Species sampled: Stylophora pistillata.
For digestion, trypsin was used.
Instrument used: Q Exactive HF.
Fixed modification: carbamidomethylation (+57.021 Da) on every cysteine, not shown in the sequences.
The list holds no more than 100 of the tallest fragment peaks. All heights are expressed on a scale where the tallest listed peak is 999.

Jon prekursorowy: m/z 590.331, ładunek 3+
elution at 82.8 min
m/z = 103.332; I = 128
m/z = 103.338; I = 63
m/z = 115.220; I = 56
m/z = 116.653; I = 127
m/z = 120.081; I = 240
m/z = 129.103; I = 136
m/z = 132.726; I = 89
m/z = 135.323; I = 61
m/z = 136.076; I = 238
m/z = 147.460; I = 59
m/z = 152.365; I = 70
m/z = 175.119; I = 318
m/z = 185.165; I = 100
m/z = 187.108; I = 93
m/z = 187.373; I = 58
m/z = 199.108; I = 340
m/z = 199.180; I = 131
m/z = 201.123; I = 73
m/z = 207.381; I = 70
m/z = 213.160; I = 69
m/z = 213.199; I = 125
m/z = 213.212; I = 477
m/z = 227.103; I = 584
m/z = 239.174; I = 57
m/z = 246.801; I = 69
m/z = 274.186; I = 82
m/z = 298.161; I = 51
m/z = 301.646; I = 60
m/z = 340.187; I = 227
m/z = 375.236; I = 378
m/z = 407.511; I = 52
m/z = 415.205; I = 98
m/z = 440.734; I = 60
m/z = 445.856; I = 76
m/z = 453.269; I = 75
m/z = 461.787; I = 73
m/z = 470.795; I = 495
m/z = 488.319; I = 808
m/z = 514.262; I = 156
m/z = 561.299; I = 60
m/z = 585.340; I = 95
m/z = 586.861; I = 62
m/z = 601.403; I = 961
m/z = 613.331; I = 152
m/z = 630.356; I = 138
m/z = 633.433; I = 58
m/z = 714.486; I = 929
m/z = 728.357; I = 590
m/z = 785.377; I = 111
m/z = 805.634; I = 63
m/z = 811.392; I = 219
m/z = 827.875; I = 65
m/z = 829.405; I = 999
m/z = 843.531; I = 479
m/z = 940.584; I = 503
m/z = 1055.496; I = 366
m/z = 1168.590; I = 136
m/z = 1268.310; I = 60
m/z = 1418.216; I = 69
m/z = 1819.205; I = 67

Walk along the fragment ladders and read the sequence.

Precursor neutral mass is 1767.971 Da (m/z 590.331, charge state 3+).

The y ions, taken from the C-terminus, build up from water plus a proton (19.018):
y1 175.119: +156.101 = R
y2 274.186: +99.067 = V
y3 375.236: +101.050 = T
y4 488.319: +113.083 = L/I
y5 601.403: +113.084 = L/I
y6 714.486: +113.083 = L/I
y7 843.531: +129.045 = E
y8 940.584: +97.053 = P
Taking the last y ion from MH+ leaves 828.39 = residues left unassigned

With a proton (1.007) as the starting point, the b ladder from the N-terminus reads:
b? 514.262: +513.255 = residues left unassigned
b? 613.331: +99.069 = V
b? 728.357: +115.026 = a gap consistent with D
b? 829.405: +101.048 = T
b? 1055.496: +226.091 = a gap that fits E + P (order open)
b? 1168.590: +113.094 = L/I

These singly charged ions give only part of the sequence: [gap 513.255]V[gap 115.026]TPELLLTVR. Mass does not tell L from I, so L stands for either.

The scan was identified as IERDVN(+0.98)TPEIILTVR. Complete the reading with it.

513.255: IERD, 513.255 by calculation
115.026: N(+0.98), 115.027 by calculation
The whole peptide comes to 1767.973 Da, against 1767.971 measured.

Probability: 99%
Fragment annotation: 175.119: y1; 199.108: int. TP; 201.123: int. TV; 227.103: int. PE; 274.186: y2; 298.161: b5-H2O(2+); 340.187: int. PEI; 375.236: y3; 415.205: b7(2+); 453.269: int. PEII; 461.787: y8-H2O(2+); 470.795: y8(2+); 488.319: y4; 514.262: b4; 601.403: y5; 613.331: b5; 714.486: y6; 728.357: b6; 811.392: b7-H2O; 829.405: b7; 843.531: y7; 940.584: y8; 1055.496: b9; 1168.590: b10